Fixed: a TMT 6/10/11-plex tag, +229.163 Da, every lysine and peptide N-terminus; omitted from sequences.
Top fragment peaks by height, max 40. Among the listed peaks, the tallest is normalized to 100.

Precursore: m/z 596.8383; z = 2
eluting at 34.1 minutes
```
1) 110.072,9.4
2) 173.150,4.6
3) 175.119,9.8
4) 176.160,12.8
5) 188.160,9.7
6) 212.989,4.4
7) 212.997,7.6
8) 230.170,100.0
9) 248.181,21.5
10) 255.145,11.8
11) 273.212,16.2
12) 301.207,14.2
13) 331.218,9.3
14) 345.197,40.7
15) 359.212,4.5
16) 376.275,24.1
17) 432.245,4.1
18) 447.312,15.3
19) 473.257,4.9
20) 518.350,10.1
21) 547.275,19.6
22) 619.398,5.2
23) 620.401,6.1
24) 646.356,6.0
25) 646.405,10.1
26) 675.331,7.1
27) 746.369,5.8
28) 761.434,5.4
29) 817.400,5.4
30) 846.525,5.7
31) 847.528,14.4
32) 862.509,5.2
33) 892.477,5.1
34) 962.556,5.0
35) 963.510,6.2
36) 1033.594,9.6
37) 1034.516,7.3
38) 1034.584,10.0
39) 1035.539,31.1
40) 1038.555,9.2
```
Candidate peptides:
1. AMDQAAK (confidence 0.99)
Modifications: only the fixed ones; Elemental formula: C45[13C]8H91N11[15N]2O15S; Calculated mass: 1191.6687 Da; Mass error: -5.6 ppm; Intensity explained: 47%; Bonds covered: 6 of 6; Species: Equus caballus; Stretches of unproven order: none
Fragment assignments: 376.275 [y1], 447.312 [y2], 518.350 [y3], 646.405 [y4], 761.434 [y5], 892.477 [y6], 301.207 [b1], 432.245 [b2], 547.275 [b3], 675.331 [b4], 746.369 [b5], 817.400 [b6], 273.212 [a1], 230.170 [tag ion]

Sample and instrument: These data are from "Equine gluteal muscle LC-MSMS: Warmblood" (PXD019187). Sample source (organism): Equus caballus. Conditions of this sample: strain: Warmblood; material: gluteus medius muscle; mixed groups: myofibrillar myopathy and control horses in one TMT10 set; extract: RIPA buffer protein extract, tryptic peptides. The digestion used trypsin. Measurements were performed with Q Exactive HF as the instrument.